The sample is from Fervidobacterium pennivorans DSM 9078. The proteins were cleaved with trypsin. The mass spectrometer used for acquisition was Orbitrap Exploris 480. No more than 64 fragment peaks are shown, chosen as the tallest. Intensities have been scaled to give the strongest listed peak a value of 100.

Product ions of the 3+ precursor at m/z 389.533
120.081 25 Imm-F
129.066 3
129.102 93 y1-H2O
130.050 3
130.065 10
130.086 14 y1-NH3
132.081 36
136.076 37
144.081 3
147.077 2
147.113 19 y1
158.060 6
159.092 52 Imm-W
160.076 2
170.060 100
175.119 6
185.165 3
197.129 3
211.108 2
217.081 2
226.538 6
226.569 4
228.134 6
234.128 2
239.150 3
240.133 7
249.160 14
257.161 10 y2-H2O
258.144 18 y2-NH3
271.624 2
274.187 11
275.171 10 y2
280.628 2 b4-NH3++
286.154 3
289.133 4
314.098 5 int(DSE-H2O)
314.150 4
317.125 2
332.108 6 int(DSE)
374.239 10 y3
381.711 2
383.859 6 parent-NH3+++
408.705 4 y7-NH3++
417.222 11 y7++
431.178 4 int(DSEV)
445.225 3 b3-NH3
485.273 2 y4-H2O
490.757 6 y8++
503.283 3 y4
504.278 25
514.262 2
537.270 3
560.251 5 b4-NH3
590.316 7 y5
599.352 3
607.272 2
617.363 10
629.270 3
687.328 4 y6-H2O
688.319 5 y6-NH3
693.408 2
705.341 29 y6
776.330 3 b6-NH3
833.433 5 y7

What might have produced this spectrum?
WFKDSEVQK
Confidence: 0.99

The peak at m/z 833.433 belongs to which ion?
m/z 833.433: y7, the last 7 residues (KDSEVQK), charge 1+.

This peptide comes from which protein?
Phosphate-binding protein (Ferpe_1794, H9UEA4), residues 78 to 86.

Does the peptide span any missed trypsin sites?
Yes: after K3 (1 in all).

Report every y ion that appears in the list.
y1, y2, y3, y4, y5, y6, y7 and y8.